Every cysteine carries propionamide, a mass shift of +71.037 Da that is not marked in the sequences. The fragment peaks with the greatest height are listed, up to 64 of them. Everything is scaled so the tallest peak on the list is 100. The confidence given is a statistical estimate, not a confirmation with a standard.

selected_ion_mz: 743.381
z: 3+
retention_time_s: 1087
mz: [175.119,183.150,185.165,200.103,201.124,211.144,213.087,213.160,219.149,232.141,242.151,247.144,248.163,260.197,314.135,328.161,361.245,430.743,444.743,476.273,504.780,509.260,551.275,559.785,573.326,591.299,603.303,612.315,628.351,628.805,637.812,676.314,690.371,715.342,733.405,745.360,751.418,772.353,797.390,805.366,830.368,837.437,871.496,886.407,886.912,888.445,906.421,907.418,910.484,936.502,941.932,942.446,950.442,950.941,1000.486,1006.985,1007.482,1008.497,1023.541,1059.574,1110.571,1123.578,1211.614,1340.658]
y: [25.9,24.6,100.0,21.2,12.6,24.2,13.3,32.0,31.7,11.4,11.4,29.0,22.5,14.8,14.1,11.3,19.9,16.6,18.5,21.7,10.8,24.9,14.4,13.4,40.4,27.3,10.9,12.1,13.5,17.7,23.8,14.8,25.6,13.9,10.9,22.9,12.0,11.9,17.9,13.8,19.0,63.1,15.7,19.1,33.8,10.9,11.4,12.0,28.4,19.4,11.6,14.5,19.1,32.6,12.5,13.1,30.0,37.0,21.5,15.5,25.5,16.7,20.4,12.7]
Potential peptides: {"LVSNHSLHETSSVFVDS[+27.9949]LTK": "good, 90%"}
Chemical formula: C97H154N26O34 | Backbone bonds with an ion: 13 of 19 | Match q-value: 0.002 | Precursor neutral mass: 2227.121 Da | Residues the ladder does not order: L1-V2, S3-L7, T19-K20
Matched peaks: 185.165 = a(2), 201.124 = int SL, 213.160 = b(2), 219.149 = int VF-CO, 247.144 = int VF, 248.163 = y(2), 361.245 = y(3), 444.743 = b(8)^2, 476.273 = y(4), 509.260 = b(9)^2, 551.275 = b(10)-NH3^2, 559.785 = b(10)^2, 591.299 = y(5), 603.303 = b(11)^2, 637.812 = b(12)-H2O^2, 690.371 = y(6), 733.405 = b(7)-H2O, 751.418 = b(7), 837.437 = y(7), 936.502 = y(8), 1000.486 = b(9)-NH3, 1008.497 = y(18)^2, 1023.541 = y(9), 1110.571 = y(10), 1211.614 = y(11), 1340.658 = y(12)

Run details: Sample source (organism): Homo sapiens. Recorded for this sample: material: cerebral thrombus; clinical group: acute ischemic stroke with large vessel occlusion; treatment: mechanical thrombectomy; extract: gel portion 130-40 kDa, in-gel tryptic digest. Proteins were cut into peptides with trypsin. Acquired on Q Exactive with HCD.